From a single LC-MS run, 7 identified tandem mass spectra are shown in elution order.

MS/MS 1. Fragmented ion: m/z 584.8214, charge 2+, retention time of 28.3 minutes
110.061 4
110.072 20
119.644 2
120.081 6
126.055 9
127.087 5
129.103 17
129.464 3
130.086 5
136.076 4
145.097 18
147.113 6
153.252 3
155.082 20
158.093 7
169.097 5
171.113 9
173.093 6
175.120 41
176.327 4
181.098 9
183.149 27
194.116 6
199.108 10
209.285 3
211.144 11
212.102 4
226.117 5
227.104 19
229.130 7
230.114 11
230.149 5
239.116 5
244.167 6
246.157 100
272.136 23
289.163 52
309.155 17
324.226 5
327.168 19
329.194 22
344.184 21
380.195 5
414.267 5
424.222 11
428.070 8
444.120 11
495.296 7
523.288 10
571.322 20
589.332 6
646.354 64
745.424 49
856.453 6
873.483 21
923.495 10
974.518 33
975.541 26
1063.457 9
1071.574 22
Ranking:
1. PPTQVGTLEAR, 99%
PTMs: none
Monoisotopic mass: 1167.6248 Da
Intensity explained: 53%
Annotation:
175.120 y1
246.157 y2
589.332 y5
646.354 y6
745.424 y7
873.483 y8
1071.574 y10
424.222 b4
523.288 b5
923.495 b9
158.093 y1-NH3
229.130 y2-NH3
571.322 y5-H2O
856.453 y8-NH3
495.296 a5
171.113 int PT-CO
181.098 int PT-H2O
199.108 int PT
212.102 int TQ-H2O
230.114 int TQ
309.155 int PTQ-H2O
327.168 int PTQ
344.184 int TLE

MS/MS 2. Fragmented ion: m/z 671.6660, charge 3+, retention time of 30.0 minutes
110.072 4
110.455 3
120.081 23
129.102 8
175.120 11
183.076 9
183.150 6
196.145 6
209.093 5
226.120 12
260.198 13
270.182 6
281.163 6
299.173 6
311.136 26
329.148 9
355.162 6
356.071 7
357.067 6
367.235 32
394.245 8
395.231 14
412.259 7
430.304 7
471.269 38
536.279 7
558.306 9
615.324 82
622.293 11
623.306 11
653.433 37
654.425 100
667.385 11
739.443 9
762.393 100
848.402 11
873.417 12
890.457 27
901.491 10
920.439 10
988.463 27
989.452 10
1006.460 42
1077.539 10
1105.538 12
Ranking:
1. EPEQRPEASVQFGSPQAR, 90%
PTMs: none
Monoisotopic mass: 2011.9712 Da
Intensity explained: 49%
Annotation:
175.120 y1
471.269 y4
558.306 y5
615.324 y6
762.393 y7
890.457 y8
873.417 y8-NH3
209.093 b2-H2O
622.293 b5-H2O
848.402 b7-H2O
1006.460 b9-H2O
1105.538 b10-H2O
226.120 int PQ
355.162 int PEQ
120.081 Imm-F

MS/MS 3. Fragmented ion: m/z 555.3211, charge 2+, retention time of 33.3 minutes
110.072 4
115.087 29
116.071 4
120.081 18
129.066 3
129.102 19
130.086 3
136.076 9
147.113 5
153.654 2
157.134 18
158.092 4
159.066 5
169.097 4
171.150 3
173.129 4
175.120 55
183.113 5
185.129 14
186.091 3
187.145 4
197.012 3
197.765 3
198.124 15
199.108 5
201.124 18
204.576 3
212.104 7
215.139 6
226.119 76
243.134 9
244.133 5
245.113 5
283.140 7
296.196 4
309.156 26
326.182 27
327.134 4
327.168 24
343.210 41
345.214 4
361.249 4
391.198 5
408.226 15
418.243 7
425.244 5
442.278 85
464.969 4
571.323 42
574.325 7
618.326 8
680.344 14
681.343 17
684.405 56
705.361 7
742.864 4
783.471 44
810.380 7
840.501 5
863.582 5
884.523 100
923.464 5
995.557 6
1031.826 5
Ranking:
1. PQTVLEVPAR, 99%
PTMs: none
Monoisotopic mass: 1108.6241 Da
Intensity explained: 69%
Annotation:
175.120 y1
343.210 y3
442.278 y4
571.323 y5
684.405 y6
783.471 y7
884.523 y8
226.119 b2
327.168 b3
158.092 y1-NH3
326.182 y3-NH3
995.557 y9-NH3
309.156 b3-H2O
408.226 b4-H2O
198.124 a2
169.097 int PA
173.129 int TV-CO
183.113 int TV-H2O
201.124 int TV
215.139 int LE-CO
243.134 int LE

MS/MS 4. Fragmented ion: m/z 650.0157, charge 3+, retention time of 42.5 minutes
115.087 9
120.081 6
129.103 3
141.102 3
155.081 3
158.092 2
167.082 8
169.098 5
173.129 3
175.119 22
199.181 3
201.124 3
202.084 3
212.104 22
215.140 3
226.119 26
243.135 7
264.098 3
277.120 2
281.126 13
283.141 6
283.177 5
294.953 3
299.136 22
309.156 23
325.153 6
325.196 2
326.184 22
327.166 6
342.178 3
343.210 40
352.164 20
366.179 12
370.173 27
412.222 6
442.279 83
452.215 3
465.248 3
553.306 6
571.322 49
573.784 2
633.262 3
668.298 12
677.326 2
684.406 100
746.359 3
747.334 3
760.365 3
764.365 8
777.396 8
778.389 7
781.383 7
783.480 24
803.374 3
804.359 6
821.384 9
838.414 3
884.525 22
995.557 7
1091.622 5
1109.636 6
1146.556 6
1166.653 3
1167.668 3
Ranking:
1. PNSAPSNLGPQTVLEVPAR at M+1, 90%
PTMs: none
Monoisotopic mass: 1946.0221 Da
Intensity explained: 85%
Annotation:
175.119 y1
343.210 y3
442.279 y4
571.322 y5
684.406 y6
783.480 y7
884.525 y8
1109.636 y10
1166.653 y11
212.104 b2
299.136 b3
370.173 b4
668.298 b7
781.383 b8
838.414 b9
158.092 y1-NH3
326.184 y3-NH3
553.306 y5-H2O
995.557 y9-NH3
1091.622 y10-H2O
281.126 b3-H2O
352.164 b4-H2O
764.365 b8-NH3
821.384 b9-NH3
1146.556 b12-H2O
342.178 a4
141.102 int AP-CO
155.081 int GP
169.098 int AP
173.129 int TV-CO
201.124 int TV
202.084 int NS
215.140 int LE-CO
226.119 int PQ
243.135 int LE
283.141 int GPQ
309.156 int PQT-H2O
327.166 int PQT
412.222 int PSNL

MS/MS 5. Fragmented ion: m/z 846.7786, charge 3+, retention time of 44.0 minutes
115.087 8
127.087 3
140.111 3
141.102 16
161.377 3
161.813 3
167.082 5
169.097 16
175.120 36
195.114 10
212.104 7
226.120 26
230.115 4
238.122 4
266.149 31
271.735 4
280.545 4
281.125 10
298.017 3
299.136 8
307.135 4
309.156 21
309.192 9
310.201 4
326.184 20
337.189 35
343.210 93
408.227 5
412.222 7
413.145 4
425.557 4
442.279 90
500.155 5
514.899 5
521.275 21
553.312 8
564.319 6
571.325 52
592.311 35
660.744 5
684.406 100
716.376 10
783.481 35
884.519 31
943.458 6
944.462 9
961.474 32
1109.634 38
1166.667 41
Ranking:
1. APPAPSAPNSAPSNLGPQTVLEVPAR, 90%
PTMs: none
Monoisotopic mass: 2537.3238 Da
Intensity explained: 89%
Annotation:
175.120 y1
343.210 y3
442.279 y4
571.325 y5
684.406 y6
783.481 y7
884.519 y8
1109.634 y10
1166.667 y11
169.097 b2
266.149 b3
337.189 b4
521.275 b6
592.311 b7
961.474 b11
326.184 y3-NH3
553.312 y5-H2O
943.458 b11-H2O
944.462 b11-NH3
141.102 a2
309.192 a4
564.319 a7
195.114 int PP
212.104 int PN
226.120 int PQ
230.115 int QT
281.125 int PNS-H2O
299.136 int PNS
412.222 int PSNL

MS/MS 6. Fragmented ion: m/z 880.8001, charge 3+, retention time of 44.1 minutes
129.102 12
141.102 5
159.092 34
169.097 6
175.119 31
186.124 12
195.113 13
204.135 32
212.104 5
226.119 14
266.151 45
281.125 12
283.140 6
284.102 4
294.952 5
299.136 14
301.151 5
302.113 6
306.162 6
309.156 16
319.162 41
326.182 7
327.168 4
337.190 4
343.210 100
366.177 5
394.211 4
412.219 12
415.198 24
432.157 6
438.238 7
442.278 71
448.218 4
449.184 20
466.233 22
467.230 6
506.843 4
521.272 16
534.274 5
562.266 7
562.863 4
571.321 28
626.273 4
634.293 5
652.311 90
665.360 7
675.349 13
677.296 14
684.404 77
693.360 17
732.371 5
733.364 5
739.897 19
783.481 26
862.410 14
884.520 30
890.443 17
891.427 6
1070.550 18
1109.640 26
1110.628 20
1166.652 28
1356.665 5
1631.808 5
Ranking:
1. TAPPAPSAPNSAPSNLGPQTVLEVPAR at M+1, 90%
PTMs: none
Monoisotopic mass: 2638.3715 Da
Intensity explained: 56%
Annotation:
175.119 y1
343.210 y3
442.278 y4
571.321 y5
684.404 y6
783.481 y7
884.520 y8
1109.640 y10
1166.652 y11
438.238 b5
693.360 b8
326.182 y3-NH3
675.349 b8-H2O
665.360 a8
141.102 int AP-CO
169.097 int AP
195.113 int PP
212.104 int PN
226.119 int PQ
266.151 int APP
281.125 int PNS-H2O
283.140 int APN
299.136 int PNS
309.156 int PQT-H2O
327.168 int PQT
337.190 int APPA
412.219 int PSNL
521.272 int PPAPSA

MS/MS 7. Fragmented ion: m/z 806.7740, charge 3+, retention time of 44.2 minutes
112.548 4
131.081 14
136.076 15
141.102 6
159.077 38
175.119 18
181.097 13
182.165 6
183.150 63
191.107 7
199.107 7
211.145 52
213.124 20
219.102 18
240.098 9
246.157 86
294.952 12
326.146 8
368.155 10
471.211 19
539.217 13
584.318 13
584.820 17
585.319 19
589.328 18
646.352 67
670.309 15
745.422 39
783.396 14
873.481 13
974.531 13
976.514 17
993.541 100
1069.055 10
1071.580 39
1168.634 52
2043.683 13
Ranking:
1. SAVPLLTDRAPEPPTQVGTLEAR, 90%
PTMs: none
Monoisotopic mass: 2417.2914 Da
Intensity explained: 63%
Annotation:
175.119 y1
246.157 y2
589.328 y5
646.352 y6
745.422 y7
873.481 y8
974.531 y9
1071.580 y10
1168.634 y11
584.820 y11^2
159.077 b2
131.081 a2
181.097 int PT-H2O
183.150 int PL-CO
199.107 int PT
211.145 int PL
585.319 y11^2 isotope

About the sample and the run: The sample material stems from Homo sapiens. Fragmented by HCD.